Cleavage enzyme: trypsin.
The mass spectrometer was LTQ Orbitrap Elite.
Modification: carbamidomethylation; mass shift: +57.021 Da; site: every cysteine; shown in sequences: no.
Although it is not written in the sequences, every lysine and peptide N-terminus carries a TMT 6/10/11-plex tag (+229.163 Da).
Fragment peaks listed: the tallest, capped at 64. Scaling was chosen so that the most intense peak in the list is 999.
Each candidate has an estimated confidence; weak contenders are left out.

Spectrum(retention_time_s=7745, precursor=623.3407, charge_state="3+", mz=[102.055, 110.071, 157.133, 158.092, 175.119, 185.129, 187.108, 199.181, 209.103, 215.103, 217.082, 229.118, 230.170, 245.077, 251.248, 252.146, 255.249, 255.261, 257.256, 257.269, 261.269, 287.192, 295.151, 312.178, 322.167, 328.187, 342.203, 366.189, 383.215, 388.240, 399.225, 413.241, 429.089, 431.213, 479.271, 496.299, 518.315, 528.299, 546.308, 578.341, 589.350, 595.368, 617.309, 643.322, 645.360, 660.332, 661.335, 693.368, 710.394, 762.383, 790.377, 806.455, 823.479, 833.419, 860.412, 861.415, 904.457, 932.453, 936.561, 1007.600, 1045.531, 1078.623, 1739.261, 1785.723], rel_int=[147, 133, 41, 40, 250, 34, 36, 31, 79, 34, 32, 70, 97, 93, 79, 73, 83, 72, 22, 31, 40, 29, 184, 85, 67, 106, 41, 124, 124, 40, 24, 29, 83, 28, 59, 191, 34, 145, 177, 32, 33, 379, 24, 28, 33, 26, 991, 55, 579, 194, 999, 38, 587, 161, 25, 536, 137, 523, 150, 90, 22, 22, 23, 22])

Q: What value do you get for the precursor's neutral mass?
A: The neutral mass is 1867.000 Da, from (m/z − 1.00728) × 3.

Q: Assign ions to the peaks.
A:
ion	m/z
y1 +R	175.119
y2 +H	312.178
y3 +A	383.215
y4 +L	496.299
y5 +V	595.368
y6 +D	710.394
y7 +I	823.479
y8 +I	936.561
y9 +A	1007.600
b1 +G	287.192
b2 +T	388.240
b4 +GT	546.308
b5 +D	661.335
b6 +E	790.377
b7 +A	861.415
b8 +A	932.453
b9 +I	1045.531
y1-NH3	158.092
y2-NH3	295.151
y3-NH3	366.189
y4-NH3	479.271
y5-NH3	578.341
y6-NH3	693.368
y7-NH3	806.455
b4-H2O	528.299
b5-H2O	643.322
a4	518.315
a6	762.383
a7	833.419
a8	904.457
internal AI-CO	157.133
internal AI	185.129
internal DV-CO	187.108
internal AH	209.103
internal DV	215.103
internal TD	217.082
internal ID	229.118
internal DE	245.077
internal IDV	328.187
internal IID	342.203
internal DVLA	399.225
internal AIID	413.241
imm E	102.055
imm H	110.071
intact tag	230.170

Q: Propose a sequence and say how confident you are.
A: GTGTDEAAIIDVLAHR
Match probability: 99%
Competing matches: -

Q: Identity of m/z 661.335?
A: The peak at m/z 661.335 belongs to b5, i.e. the first 5 residues (GTGTD), charge 1+.

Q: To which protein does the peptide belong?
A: Annexin (A0A3Q2DIX8), residues 31 to 46 (shared; other genes: 1).

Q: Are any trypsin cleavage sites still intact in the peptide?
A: Zero missed sites.

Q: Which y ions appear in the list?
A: y1, y2, y3, y4, y5, y6, y7, y8 and y9.